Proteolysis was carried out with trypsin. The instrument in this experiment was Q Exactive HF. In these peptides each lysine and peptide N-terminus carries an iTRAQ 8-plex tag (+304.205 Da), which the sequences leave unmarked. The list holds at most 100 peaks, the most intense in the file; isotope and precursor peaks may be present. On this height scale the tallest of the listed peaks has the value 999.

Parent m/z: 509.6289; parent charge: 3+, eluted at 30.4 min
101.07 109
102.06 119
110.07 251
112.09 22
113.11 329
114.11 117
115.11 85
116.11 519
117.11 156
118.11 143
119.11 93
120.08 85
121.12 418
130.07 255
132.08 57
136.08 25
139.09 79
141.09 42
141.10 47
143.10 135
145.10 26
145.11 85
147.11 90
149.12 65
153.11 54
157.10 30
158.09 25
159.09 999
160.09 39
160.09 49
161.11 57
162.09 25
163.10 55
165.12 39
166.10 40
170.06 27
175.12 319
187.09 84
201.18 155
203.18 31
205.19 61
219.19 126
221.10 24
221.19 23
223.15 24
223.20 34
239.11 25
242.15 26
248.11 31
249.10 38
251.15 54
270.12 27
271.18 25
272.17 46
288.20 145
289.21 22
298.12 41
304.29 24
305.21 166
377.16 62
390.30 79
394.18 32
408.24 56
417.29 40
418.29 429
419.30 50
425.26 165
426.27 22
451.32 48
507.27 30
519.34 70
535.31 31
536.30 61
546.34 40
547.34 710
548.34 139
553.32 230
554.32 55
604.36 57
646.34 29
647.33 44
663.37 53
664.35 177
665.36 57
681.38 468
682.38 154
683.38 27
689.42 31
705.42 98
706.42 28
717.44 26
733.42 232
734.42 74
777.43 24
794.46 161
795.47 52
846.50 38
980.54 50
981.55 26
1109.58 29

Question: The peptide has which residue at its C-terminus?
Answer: Arginine, symbol R.

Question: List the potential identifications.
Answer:
1. IEWIQQHLR | 99%

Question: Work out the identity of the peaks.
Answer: 101.07 imm. Q, 102.06 imm. E, 110.07 imm. H, 112.09 imm. R-NH3, 113.11 reporter, 114.11 reporter, 115.11 reporter, 116.11 reporter, 117.11 reporter, 118.11 reporter, 119.11 reporter, 121.12 reporter, 158.09 y1-NH3, 159.09 imm. W, 160.09 imm. W iso1, 175.12 y1, 223.15 int(HL-CO), 242.15 int(IQ), 251.15 int(HL), 271.18 y2-NH3, 288.20 y2, 289.21 y2 iso1, 305.21 tag ion, 390.30 a1, 394.18 int(QQH), 408.24 y3-NH3, 418.29 b1, 419.30 b1 iso1, 425.26 y3, 426.27 y3 iso1, 507.27 int(IQQH), 519.34 a2, 535.31 y4-H2O, 536.30 y4-NH3, 547.34 b2, 548.34 b2 iso1, 553.32 y4, 554.32 y4 iso1, 664.35 y5-NH3, 665.36 y5-NH3 iso1, 681.38 y5, 682.38 y5 iso1, 683.38 y5 iso2, 705.42 a3, 706.42 a3 iso1, 733.42 b3, 734.42 b3 iso1, 777.43 y6-NH3, 794.46 y6, 795.47 y6 iso1, 846.50 b4, 980.54 y7, 981.55 y7 iso1, 1109.58 y8

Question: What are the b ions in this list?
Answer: b1, b2, b3 and b4.

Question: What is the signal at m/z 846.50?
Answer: m/z 846.50 corresponds to b4, i.e. the first 4 residues (IEWI), charge 1+.